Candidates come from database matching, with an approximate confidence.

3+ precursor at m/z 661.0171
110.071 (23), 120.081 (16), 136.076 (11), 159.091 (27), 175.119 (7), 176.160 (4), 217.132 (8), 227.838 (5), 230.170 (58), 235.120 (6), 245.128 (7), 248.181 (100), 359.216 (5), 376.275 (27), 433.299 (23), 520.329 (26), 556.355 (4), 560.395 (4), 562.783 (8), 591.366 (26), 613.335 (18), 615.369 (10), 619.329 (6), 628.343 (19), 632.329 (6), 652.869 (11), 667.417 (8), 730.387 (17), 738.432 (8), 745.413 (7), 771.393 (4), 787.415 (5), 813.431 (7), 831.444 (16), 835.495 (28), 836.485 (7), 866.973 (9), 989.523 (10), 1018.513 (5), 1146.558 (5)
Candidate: K[+229.1629]AADDTWEPFASGK[+229.1629]
Estimated confidence: 80%
Competing matches: [+229.1629]-KAADDTWEPFASGK[+229.1629] 15%
From protein: Transthyretin (TTR, P02766)
Taxon: Homo sapiens
Measured neutral mass: 1980.029 Da
Explained peaks (top candidate):
110.071 23 ?
120.081 16 Imm-F
136.076 11 ?
159.091 27 Imm-W
175.119 7 ?
176.160 4 ?
217.132 8 ?
227.838 5 ?
230.170 58 intact tag
235.120 6 ?
245.128 7 ?
248.181 100 ?
359.216 5 ?
376.275 27 y(1)
433.299 23 y(2)
520.329 26 y(3)
556.355 4 ?
560.395 4 ?
562.783 8 ?
591.366 26 y(4)
613.335 18 ?
615.369 10 b(4)
619.329 6 ?
628.343 19 ?
632.329 6 ?
652.869 11 ?
667.417 8 ?
730.387 17 b(5)
738.432 8 y(5)
745.413 7 ?
771.393 4 ?
787.415 5 ?
813.431 7 b(6)-H2O
831.444 16 b(6)
835.495 28 y(6)
836.485 7 ?
866.973 9 ?
989.523 10 ?
1018.513 5 ?
1146.558 5 b(8)

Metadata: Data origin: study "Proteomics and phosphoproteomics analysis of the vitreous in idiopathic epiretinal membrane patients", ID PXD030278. Taxonomy: Homo sapiens. Sample conditions: material: vitreous humor. The digesting enzyme was trypsin. Fragmentation by HCD; spectra measured on Orbitrap Exploris 480.